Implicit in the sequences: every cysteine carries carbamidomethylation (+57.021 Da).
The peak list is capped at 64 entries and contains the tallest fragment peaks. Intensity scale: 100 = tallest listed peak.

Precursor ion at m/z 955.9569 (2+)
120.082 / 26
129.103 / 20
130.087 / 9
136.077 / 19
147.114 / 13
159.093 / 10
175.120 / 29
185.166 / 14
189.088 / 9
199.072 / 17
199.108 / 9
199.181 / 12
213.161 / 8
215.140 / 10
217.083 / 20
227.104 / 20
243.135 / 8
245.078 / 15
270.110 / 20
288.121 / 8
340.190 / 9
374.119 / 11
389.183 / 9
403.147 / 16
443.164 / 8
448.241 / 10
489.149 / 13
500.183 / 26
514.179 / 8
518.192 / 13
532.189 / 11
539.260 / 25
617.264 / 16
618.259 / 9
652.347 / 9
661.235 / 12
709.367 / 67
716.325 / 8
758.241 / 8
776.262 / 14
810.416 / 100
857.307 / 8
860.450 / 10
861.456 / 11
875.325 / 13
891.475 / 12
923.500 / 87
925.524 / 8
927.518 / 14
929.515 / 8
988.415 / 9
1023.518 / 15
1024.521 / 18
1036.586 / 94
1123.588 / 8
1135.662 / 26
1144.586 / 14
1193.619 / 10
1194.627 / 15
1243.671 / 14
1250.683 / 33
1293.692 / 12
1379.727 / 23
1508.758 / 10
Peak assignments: y7 (810.416) | y9 (1036.586) | y8 (923.500) | y6 (709.367) | y11 (1250.683) | y1 (175.120) | y10 (1135.662) | y4 (539.260) | y12 (1379.727) | b3-H2O (270.110) | b2 (217.083) | imm Y (136.077) | b2-H2O (199.072) | b4 (403.147) | int DE (245.078) | b7 (776.262) | int VL-CO (185.166) | int DEED (489.149) | b8 (875.325) | b6 (661.235) | int DEE (374.119) | b5 (532.189) | y13 (1508.758) | int LT (215.140) | y5 (652.347) | a2 (189.088) | b9 (988.415) | b5-H2O (514.179) | b3 (288.121) | int VL (213.161)
Best hit: DTADEEDVLLTGINSYR, probability 99%
Mods: none | Molecular formula: C80H127N21O33 | Calculated monoisotopic mass: 1909.8905 Da | Mass error: +4.6 ppm | Matched intensity: 64% | Bonds covered: 13 of 16 | Organism: Arabidopsis thaliana | Residues whose order the peaks leave open: D1-T2, N14-Y16

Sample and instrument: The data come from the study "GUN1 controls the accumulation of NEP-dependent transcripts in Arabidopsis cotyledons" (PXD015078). Sample organism: Arabidopsis thaliana. Sample details: strain: Col-0; genotype: wild type; material: seedlings (cotyledons); treatment: lincomycin; time: 6 days after sowing; extract: soluble protein fraction. Protease: trypsin. Analysis was carried out on Q Exactive.